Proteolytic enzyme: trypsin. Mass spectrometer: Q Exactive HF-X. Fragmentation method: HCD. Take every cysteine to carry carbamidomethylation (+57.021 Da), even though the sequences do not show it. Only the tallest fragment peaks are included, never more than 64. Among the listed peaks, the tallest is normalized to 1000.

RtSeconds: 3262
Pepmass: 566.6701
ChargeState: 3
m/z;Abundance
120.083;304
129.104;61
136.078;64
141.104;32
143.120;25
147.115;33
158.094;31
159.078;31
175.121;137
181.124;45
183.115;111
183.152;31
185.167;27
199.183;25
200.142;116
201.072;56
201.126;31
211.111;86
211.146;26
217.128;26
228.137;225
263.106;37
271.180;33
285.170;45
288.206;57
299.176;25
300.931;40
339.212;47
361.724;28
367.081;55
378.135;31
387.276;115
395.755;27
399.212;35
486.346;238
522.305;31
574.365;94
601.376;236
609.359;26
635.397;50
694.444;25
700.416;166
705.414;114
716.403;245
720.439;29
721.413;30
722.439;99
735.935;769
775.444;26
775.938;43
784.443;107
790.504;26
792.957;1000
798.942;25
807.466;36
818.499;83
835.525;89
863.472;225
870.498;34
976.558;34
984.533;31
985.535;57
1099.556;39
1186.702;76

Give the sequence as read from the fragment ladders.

Given a precursor m/z of 566.6701 and a charge of 3+, the neutral mass equals 1696.988 Da.

y series, read from the C-terminus, starting from water plus a proton (19.018):
y1 175.121: +156.103 = R
y2 288.206: +113.085 = L/I
y3 387.276: +99.070 = V
y4 486.346: +99.070 = V
y5 601.376: +115.030 = D
y6 716.403: +115.027 = D
y7 863.472: +147.069 = F
y8 976.558: +113.086 = L/I
y10 1186.702: +210.144 = a gap (could be L/I + P, in either order)
Subtract the last y ion from the whole peptide (MH+): 511.29 = an open gap

b series, read from the N-terminus, starting from a proton (1.007):
b2 228.137: +227.130 = a gap (could be A + R, or L/I + N, or Q + V, in either order)
b3 299.176: +71.039 = A
b? 609.359: +310.183 = an open gap
b? 722.439: +113.080 = L/I
b? 835.525: +113.086 = L/I

Between the cleavages of b 299.176 and y 1186.702, by the precursor mass: 213.13 = a gap (could be G + R, or N + V, in either order)
Between the cleavages of b 609.359 and y 1186.702, by the precursor mass: 97.06 = P

The steps fix [227.130 Da]A[213.13 Da]PLLFDDVVLR, where a mass stands for residues that they leave open. Mass does not tell L from I, so L stands for either.

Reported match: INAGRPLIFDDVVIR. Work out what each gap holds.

Gap 227.130 -> IN (227.127)
Gap 213.13 -> GR (213.123)
Calculated mass 1696.962 Da; observed 1696.988 Da.

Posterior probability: 0.99
Annotation: 120.083 -> imm F, 158.094 -> y1-NH3, 175.121 -> y1, 183.152 -> PL-CO internal, 200.142 -> a2, 211.111 -> b2-NH3, 211.146 -> PL internal, 228.137 -> b2, 263.106 -> FD internal, 271.180 -> a3, 285.170 -> AGR internal, 288.206 -> y2, 299.176 -> b3, 361.724 -> b7(2+), 378.135 -> FDD internal, 387.276 -> y3, 399.212 -> NAGR internal, 486.346 -> y4, 601.376 -> y5, 609.359 -> b6, 694.444 -> a7, 700.416 -> y12(2+), 705.414 -> b7-NH3, 716.403 -> y6, 722.439 -> b7, 735.935 -> y13(2+), 784.443 -> y14-NH3(2+), 792.957 -> y14(2+), 818.499 -> b8-NH3, 835.525 -> b8, 863.472 -> y7, 976.558 -> y8, 1186.702 -> y10